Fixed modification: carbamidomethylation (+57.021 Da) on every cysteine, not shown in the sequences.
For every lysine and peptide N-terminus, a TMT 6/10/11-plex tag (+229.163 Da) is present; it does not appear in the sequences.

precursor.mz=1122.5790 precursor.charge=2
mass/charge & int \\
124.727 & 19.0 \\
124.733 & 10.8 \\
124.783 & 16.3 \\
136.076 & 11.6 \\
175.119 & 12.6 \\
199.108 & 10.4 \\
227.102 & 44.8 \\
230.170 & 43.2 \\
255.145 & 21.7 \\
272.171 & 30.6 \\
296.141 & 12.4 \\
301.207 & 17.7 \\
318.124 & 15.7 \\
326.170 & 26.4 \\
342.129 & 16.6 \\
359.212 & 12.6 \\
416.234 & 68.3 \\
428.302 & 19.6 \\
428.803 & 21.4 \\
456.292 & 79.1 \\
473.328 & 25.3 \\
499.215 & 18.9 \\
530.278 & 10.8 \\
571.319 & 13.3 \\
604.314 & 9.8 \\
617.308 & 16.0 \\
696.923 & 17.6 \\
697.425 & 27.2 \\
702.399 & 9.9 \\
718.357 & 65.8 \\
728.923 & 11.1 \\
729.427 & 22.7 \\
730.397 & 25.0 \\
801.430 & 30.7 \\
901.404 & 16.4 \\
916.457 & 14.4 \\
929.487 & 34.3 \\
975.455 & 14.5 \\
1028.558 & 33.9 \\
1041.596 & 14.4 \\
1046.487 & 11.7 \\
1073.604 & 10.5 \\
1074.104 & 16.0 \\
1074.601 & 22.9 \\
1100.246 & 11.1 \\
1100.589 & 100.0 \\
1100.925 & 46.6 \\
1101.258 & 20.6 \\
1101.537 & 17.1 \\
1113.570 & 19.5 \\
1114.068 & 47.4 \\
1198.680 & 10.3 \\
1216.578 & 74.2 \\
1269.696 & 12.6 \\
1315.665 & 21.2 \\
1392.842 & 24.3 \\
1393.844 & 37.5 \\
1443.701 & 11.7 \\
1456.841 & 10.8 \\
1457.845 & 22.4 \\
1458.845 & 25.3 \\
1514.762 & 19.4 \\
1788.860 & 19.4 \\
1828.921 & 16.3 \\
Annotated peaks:
| m/z | ion |
|---|---|
| 175.119 | y1 |
| 272.171 | y2 |
| 456.292 | y4 |
| 571.319 | y5 |
| 975.455 | y8 |
| 1046.487 | y9 |
| 1315.665 | y12 |
| 1514.762 | y14 |
| 1828.921 | y17 |
| 301.207 | b1 |
| 416.234 | b2 |
| 530.278 | b3 |
| 617.308 | b4 |
| 730.397 | b5 |
| 801.430 | b6 |
| 929.487 | b7 |
| 1028.558 | b8 |
| 1269.696 | b11 |
| 1788.860 | b15 |
| 255.145 | y2-NH3 |
| 901.404 | y7-NH3 |
| 702.399 | a5 |
| 1113.570 | precursor-H2O²⁺ |
| 1114.068 | precursor-NH3²⁺ |
| 230.170 | whole tag |
Call: ADNSLAQVGLAGW[Dioxidation]EDALPR (probable)
Modifications: dioxidation on W13; Theoretical neutral mass: 2243.1385 Da; Mass error: +2.2 ppm; Matched intensity: 41%; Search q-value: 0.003; Protein's organism: Oceanidesulfovibrio marinus; Order taken from the database: G9-L10, G12-E14, A16-L17

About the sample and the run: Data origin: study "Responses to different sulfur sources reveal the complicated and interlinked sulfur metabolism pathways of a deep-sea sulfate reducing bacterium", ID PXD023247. The sample comes from Oceanidesulfovibrio marinus. Recorded for this sample: run type: fraction series; strain: CS1; material: cells. Proteins were subjected to digestion with trypsin. Instrument = Q Exactive Plus; fragmentation = HCD.